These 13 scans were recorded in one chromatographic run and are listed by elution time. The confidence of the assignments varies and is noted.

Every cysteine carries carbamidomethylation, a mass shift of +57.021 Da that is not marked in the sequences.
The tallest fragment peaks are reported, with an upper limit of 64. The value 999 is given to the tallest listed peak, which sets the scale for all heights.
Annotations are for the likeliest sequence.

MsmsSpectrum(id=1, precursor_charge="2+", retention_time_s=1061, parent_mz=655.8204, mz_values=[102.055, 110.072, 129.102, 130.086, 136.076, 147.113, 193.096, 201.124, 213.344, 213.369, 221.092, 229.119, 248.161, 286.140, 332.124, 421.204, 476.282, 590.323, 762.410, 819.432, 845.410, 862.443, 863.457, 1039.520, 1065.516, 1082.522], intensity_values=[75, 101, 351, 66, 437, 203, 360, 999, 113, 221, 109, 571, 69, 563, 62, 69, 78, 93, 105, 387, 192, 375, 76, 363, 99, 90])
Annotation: 147.113 -> y1, 248.161 -> y2, 476.282 -> y4, 590.323 -> y5, 862.443 -> y8, 1082.522 -> y10, 229.119 -> b2, 286.140 -> b3, 129.102 -> y1-H2O, 130.086 -> y1-NH3, 845.410 -> y8-NH3, 201.124 -> a2, 193.096 -> internal-GY-CO, 221.092 -> internal-GY, 102.055 -> imm E, 136.076 -> imm Y
Proposed sequence: VEGYGSQNGK(+43.01)TK - 0.85 / anything else - 0.15
Measured neutral mass: 1309.626 Da

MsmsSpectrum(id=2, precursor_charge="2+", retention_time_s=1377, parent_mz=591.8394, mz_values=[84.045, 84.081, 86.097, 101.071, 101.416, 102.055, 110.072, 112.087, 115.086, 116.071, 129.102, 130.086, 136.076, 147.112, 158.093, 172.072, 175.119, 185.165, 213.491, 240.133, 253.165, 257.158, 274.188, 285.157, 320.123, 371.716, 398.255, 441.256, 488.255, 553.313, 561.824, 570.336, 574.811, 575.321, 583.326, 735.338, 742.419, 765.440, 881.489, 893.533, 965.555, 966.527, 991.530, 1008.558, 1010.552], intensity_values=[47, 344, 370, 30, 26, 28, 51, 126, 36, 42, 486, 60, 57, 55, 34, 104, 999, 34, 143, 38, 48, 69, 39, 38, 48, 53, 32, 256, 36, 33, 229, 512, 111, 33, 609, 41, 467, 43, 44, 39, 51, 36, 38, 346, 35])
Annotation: 175.119 -> y1, 742.419 -> y6, 371.716 -> y6++, 172.072 -> b2, 285.157 -> b3, 441.256 -> b4, 765.440 -> b7, 893.533 -> b8, 1008.558 -> b9, 158.093 -> y1-NH3, 881.489 -> y7-NH3, 991.530 -> b9-NH3, 257.158 -> a3, 583.326 -> parent-NH3++, 84.081 -> imm K-NH3, 86.097 -> imm L/I, 112.087 -> imm R-NH3
Proposed sequence: (+43.01)-GAIRPLNKDR - 0.80 / anything else - 0.20
Measured neutral mass: 1181.664 Da

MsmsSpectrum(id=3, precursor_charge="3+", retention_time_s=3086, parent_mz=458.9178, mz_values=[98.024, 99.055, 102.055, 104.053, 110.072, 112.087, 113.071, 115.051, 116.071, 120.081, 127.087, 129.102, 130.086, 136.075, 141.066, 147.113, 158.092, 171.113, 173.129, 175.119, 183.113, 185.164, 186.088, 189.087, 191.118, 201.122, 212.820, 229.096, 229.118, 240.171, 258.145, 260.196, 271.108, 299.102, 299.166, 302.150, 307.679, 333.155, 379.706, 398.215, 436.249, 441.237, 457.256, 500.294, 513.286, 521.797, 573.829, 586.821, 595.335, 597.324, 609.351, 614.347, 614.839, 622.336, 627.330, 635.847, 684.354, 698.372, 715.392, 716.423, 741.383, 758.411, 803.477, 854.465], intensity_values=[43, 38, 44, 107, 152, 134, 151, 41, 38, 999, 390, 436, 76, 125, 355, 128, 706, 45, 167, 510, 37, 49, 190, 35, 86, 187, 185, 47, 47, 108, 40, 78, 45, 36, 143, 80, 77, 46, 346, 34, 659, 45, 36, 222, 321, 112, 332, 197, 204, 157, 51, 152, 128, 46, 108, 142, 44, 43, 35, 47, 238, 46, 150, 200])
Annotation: 175.119 -> y1, 614.347 -> y4, 307.679 -> y4++, 758.411 -> y6, 379.706 -> y6++, 436.249 -> y7++, 521.797 -> y8++, 595.335 -> y9++, 186.088 -> b2, 333.155 -> b3, 597.324 -> y4-NH3, 299.166 -> y4-NH3++, 684.354 -> y5-NH3, 741.383 -> y6-NH3, 854.465 -> y7-NH3, 513.286 -> y8-NH3++, 586.821 -> y9-NH3++, 622.336 -> y10-NH3++, 158.092 -> a2, 171.113 -> internal-LG, 258.145 -> internal-LGS, 112.087 -> imm R-NH3, 120.081 -> imm F
Proposed sequence: NAFK(+43.01)LGSPWRR - 0.85 / anything else - 0.15
Measured neutral mass: 1373.732 Da

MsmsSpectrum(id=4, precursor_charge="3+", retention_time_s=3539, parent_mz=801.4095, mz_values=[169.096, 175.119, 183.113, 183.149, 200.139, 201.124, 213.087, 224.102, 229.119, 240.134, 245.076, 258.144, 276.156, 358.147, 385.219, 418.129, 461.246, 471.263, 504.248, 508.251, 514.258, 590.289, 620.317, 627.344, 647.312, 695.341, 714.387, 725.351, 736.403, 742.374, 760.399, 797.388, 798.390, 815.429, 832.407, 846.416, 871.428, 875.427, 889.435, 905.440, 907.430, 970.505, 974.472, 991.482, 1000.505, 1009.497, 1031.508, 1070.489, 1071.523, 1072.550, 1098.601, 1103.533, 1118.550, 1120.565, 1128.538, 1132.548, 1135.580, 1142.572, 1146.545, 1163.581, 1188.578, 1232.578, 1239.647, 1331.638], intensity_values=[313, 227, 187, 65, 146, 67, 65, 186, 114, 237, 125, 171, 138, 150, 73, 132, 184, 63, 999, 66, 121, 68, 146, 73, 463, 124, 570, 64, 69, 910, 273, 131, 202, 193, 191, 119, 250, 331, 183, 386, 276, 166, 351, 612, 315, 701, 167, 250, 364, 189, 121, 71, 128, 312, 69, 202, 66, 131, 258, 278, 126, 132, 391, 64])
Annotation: 276.156 -> y2, 504.248 -> y4, 714.387 -> y6, 815.429 -> y7, 1000.505 -> y9, 1142.572 -> y11, 1239.647 -> y12, 620.317 -> y12++, 1009.497 -> y18++, 385.219 -> b3, 514.258 -> b4, 627.344 -> b5, 742.374 -> b6, 905.440 -> b7, 1163.581 -> b9, 1331.638 -> b11, 1128.538 -> b20++, 258.144 -> y2-H2O, 725.351 -> b6-NH3, 974.472 -> b8-H2O, 1146.545 -> b9-NH3, 169.096 -> internal-PA, 201.124 -> internal-LD-CO, 229.119 -> internal-LD, 240.134 -> internal-PAA, 245.076 -> internal-DE
Proposed sequence: RLDEIDYSK(+43.01)PAAGQTPLPMEK - 0.90
Measured neutral mass: 2401.207 Da

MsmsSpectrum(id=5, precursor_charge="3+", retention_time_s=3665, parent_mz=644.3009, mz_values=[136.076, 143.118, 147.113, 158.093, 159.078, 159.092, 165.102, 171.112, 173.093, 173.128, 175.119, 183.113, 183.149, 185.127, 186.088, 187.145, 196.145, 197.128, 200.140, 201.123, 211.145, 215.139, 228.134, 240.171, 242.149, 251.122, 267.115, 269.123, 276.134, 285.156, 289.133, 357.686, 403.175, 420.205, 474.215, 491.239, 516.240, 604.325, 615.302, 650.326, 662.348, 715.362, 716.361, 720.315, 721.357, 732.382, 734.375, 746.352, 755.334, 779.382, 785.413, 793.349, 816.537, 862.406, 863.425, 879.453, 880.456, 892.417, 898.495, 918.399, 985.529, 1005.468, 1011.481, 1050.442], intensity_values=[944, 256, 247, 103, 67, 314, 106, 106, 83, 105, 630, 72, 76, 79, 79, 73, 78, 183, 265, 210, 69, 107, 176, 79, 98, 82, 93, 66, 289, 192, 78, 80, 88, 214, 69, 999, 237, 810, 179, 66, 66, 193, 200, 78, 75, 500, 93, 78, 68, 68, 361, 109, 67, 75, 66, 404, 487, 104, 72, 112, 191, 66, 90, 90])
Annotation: 175.119 -> y1, 420.205 -> y3, 491.239 -> y4, 604.325 -> y5, 732.382 -> y6, 879.453 -> y7, 755.334 -> b8, 918.399 -> b9, 158.093 -> y1-NH3, 289.133 -> y2-NH3, 403.175 -> y3-NH3, 474.215 -> y4-NH3, 715.362 -> y6-NH3, 276.134 -> b6-H2O++, 185.127 -> internal-IA, 186.088 -> internal-AN, 242.149 -> internal-QI, 269.123 -> internal-GPN, 136.076 -> imm Y, 716.361 -> y6-NH3 iso1, 880.456 -> y7 iso1
Proposed sequence: GDKGPNGEYMFQIANMR selected as M+3 - 0.99
Measured neutral mass: 1929.881 Da (M+3 peak)

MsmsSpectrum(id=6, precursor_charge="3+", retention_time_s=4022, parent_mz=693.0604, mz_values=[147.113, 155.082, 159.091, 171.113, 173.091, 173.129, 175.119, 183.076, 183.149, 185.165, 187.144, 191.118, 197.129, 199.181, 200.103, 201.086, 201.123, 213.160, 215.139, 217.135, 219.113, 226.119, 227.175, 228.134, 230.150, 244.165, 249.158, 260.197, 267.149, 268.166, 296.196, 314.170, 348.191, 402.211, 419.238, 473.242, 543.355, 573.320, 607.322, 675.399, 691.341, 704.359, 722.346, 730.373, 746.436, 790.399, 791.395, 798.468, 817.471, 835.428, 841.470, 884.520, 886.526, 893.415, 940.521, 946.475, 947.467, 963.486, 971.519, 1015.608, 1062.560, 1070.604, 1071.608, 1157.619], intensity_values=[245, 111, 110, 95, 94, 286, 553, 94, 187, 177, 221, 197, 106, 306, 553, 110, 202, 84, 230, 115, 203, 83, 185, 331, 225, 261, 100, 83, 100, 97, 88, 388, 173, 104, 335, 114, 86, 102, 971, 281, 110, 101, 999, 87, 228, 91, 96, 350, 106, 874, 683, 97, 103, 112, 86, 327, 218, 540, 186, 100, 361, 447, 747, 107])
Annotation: 175.119 -> y1, 419.238 -> y3, 607.322 -> y5, 722.346 -> y6, 835.428 -> y7, 963.486 -> y8, 1062.560 -> y9, 230.150 -> b2, 543.355 -> b5, 1015.608 -> b9, 402.211 -> y3-NH3, 946.475 -> y8-NH3, 473.242 -> y8-H2O++, 1157.619 -> y10-H2O, 314.170 -> b3-NH3, 884.520 -> b8-H2O
Proposed sequence: TKTLVK(+43.01)STIVQIDSTPFR - 0.90
Measured neutral mass: 2076.159 Da

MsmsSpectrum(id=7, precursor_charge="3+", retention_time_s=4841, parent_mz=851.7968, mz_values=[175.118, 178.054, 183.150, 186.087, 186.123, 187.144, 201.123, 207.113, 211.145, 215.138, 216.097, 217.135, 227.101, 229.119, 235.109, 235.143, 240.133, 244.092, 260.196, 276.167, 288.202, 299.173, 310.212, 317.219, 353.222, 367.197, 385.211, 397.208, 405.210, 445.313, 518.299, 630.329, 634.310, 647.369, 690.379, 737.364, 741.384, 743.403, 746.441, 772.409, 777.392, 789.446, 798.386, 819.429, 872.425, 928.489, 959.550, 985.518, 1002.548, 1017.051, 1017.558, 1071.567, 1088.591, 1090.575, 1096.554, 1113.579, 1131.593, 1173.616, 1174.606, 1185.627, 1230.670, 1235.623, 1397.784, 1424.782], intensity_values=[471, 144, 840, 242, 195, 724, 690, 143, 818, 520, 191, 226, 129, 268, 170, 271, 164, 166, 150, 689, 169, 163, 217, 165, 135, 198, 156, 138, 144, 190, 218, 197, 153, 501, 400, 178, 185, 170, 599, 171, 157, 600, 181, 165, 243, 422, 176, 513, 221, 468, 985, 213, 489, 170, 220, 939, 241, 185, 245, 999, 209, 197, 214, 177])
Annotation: none made
Proposed sequence: unidentified
Measured neutral mass: 2552.369 Da

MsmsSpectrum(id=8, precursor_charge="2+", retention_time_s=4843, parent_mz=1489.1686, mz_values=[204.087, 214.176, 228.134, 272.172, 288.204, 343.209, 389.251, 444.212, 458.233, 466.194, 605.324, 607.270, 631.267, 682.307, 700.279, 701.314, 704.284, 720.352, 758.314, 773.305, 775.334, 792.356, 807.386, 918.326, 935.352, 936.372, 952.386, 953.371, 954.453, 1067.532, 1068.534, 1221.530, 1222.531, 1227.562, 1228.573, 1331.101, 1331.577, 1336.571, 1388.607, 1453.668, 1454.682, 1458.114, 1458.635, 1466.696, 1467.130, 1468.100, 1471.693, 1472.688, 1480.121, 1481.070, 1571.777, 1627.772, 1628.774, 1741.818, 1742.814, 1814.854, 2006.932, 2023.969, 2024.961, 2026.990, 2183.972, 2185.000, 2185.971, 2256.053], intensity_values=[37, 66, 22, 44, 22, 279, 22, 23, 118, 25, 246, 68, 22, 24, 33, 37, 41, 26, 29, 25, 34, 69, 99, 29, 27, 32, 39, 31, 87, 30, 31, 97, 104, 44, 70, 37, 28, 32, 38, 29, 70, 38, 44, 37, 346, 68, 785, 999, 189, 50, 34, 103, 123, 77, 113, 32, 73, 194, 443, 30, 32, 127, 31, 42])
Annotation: 288.204 -> y2, 389.251 -> y3, 605.324 -> y5, 720.352 -> y6, 807.386 -> y7, 954.453 -> y8, 1067.532 -> y9, 1227.562 -> y10, 1471.693 -> y12, 1627.772 -> y14, 1742.814 -> y15, 2024.961 -> y18, 2185.000 -> y19, 607.270 -> b5, 792.356 -> b7, 952.386 -> b8, 1453.668 -> y12-H2O, 1454.682 -> y12-NH3, 2006.932 -> y18-H2O, 704.284 -> b6-NH3, 775.334 -> b7-NH3, 935.352 -> b8-NH3, 1480.121 -> parent-NH3++, 228.134 -> internal-NL, 444.212 -> internal-TDNL, 1068.534 -> y9 iso1, 1228.573 -> y10 iso1, 1472.688 -> y12 iso1, 1628.774 -> y14 iso1
Proposed sequence: YTDNLNACPNAN(+0.98)GVPFCLFSDSETLR selected as M+1 - 0.45 / YTDNLNACPNANGVPFCLFSDSETLR selected as M+2 - 0.25 / YTDNLNACPN(+0.98)ANGVPFCLFSDSETLR selected as M+1 - 0.20
Either deamidation, or the instrument picked a heavier isotope.
Measured neutral mass: 2976.323 Da (M+1 peak)

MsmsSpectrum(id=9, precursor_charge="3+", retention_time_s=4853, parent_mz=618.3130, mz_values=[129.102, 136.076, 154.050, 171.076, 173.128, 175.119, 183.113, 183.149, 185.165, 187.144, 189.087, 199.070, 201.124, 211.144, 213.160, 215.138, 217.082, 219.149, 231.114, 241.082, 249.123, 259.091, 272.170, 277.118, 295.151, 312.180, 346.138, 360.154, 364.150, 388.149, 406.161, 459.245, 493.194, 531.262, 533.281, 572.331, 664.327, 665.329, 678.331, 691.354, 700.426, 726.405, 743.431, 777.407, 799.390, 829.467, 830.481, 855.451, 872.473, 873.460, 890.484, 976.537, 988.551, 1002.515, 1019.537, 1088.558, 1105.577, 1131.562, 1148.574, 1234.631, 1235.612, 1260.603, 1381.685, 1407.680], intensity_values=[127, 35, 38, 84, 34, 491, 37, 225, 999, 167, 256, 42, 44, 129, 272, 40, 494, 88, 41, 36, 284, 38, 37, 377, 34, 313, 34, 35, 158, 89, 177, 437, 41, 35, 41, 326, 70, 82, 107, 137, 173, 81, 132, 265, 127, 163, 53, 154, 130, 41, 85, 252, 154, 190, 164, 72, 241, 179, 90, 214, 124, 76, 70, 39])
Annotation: none made
Proposed sequence: unassigned
Measured neutral mass: 1851.917 Da

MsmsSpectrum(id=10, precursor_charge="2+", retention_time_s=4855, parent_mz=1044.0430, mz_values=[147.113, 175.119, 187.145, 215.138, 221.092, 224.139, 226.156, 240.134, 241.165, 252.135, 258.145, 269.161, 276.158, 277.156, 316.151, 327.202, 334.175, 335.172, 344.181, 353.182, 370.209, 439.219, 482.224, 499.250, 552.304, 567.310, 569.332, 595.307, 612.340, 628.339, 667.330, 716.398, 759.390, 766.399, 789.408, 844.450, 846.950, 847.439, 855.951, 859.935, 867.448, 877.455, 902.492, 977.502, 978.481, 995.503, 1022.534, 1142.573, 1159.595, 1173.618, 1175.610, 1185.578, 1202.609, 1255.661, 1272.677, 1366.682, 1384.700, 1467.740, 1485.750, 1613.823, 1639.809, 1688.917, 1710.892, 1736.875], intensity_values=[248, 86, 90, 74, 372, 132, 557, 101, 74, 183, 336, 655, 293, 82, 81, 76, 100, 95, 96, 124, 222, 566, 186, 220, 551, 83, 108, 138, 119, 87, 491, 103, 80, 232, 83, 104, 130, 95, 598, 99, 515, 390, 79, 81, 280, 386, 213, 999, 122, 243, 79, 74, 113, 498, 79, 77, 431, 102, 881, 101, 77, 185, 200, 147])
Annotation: 147.113 -> y1, 276.158 -> y2, 439.219 -> y3, 552.304 -> y4, 667.330 -> y5, 766.399 -> y6, 867.448 -> y7, 995.503 -> y8, 1142.573 -> y9, 1255.661 -> y10, 1384.700 -> y11, 1485.750 -> y12, 877.455 -> y14++, 221.092 -> b2, 334.175 -> b3, 258.145 -> y2-H2O, 977.502 -> y8-H2O, 978.481 -> y8-NH3, 1366.682 -> y11-H2O, 1467.740 -> y12-H2O, 1639.809 -> y13-NH3, 1736.875 -> y14-NH3, 759.390 -> b13-H2O++, 241.165 -> internal-PK(+43.01)-CO, 269.161 -> internal-PK(+43.01), 277.156 -> internal-LY, 316.151 -> internal-TVD, 344.181 -> internal-TEL, 370.209 -> internal-PK(+43.01)T, 499.250 -> internal-PK(+43.01)TE
Proposed sequence: YGLPK(+43.01)TELFQTVDLYEK - 0.90
Measured neutral mass: 2086.071 Da

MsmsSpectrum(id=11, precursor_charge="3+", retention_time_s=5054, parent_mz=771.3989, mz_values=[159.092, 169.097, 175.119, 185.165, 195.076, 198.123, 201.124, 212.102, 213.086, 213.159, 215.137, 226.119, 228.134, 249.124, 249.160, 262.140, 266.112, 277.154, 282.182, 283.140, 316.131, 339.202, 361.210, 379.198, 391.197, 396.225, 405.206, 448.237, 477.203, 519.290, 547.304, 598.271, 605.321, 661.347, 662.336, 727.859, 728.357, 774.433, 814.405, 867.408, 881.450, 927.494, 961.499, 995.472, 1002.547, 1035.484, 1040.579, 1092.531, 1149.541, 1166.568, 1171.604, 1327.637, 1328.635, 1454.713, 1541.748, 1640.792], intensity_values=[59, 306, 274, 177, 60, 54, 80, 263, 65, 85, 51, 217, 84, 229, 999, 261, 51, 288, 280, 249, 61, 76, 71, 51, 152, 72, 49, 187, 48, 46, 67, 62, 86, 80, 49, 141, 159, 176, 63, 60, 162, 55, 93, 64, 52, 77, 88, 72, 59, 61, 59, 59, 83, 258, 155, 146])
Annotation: 262.140 -> y2, 361.210 -> y3, 448.237 -> y4, 547.304 -> y5, 661.347 -> y6, 774.433 -> y7, 1002.547 -> y9, 1454.713 -> y13, 727.859 -> y13++, 1541.748 -> y14, 1640.792 -> y15, 961.499 -> y18++, 277.154 -> b2, 391.197 -> b3, 1092.531 -> b10, 249.160 -> a2, 169.097 -> internal-PA, 185.165 -> internal-IV-CO, 212.102 -> internal-NP, 213.159 -> internal-IV, 228.134 -> internal-IN, 282.182 -> internal-PAI, 283.140 -> internal-NPA, 396.225 -> internal-INPA, 728.357 -> y13++ iso1
Proposed sequence: YINPAIVSPDAFDIINVSVDK with a sodium ion in place of a proton (+21.982 Da) (unlocalised) - 0.90
Measured neutral mass: 2311.175 Da

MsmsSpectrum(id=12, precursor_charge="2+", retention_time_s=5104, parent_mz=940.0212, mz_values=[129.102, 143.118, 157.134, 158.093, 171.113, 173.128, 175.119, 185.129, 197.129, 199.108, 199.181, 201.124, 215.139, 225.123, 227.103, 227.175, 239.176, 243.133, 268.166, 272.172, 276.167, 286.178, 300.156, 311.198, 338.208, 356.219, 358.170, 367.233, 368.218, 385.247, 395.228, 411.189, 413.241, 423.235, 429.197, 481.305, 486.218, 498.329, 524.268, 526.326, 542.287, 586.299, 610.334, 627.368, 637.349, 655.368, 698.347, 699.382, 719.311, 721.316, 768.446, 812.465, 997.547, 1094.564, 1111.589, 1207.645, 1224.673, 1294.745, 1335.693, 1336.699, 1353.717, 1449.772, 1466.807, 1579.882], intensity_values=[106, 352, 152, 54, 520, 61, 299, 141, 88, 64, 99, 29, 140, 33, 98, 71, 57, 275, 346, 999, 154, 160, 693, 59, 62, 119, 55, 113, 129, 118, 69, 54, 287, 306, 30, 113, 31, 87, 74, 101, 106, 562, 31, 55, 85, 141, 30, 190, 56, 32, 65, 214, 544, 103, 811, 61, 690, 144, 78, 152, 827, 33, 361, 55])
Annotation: none made
Proposed sequence: no reliable match
Measured neutral mass: 1878.028 Da

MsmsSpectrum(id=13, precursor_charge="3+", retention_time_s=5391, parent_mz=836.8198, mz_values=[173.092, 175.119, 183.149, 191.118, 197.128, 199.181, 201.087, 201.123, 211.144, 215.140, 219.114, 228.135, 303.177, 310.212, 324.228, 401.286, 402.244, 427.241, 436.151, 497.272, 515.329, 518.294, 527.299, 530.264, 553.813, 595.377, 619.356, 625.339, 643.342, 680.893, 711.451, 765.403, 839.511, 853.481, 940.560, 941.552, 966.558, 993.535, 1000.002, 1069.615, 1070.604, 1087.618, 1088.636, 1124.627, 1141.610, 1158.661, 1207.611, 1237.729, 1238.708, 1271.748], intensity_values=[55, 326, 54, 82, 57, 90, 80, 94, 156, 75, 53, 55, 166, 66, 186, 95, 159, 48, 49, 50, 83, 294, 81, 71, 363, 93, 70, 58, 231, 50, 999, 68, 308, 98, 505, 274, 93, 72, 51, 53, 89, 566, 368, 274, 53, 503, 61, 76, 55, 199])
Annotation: none made
Proposed sequence: unidentified
Measured neutral mass: 2507.438 Da

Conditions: The biological source of the sample is Dreissena polymorpha. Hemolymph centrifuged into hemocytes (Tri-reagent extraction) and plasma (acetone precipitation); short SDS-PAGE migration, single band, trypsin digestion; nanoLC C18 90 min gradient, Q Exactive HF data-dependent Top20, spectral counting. Protease: trypsin. Recorded on Q Exactive HF.